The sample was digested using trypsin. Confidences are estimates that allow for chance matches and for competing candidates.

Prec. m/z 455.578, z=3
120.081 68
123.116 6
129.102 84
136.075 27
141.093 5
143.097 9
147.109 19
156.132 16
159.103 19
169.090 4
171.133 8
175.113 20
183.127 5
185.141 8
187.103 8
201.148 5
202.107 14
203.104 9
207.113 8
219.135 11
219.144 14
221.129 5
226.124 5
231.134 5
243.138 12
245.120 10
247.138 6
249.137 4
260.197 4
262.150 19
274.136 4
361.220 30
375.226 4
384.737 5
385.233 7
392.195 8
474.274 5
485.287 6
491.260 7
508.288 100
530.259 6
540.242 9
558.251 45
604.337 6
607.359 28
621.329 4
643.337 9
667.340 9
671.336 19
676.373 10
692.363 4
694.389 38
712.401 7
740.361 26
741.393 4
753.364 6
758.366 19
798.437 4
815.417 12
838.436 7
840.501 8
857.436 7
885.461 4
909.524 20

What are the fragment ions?
mz,ion
120.081,imm F
262.150,y2
361.220,y3
491.260,y4-NH3
508.288,y4
530.259,a6
540.242,b6-H2O
558.251,b6
607.359,y5
643.337,a7
671.336,b7
676.373,y6-H2O
694.389,y6
740.361,b8-H2O
758.366,b8
857.436,b9

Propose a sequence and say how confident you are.
KGGEGEISVFVSR
Assignment confidence: 99%

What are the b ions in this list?
b6, b7, b8 and b9.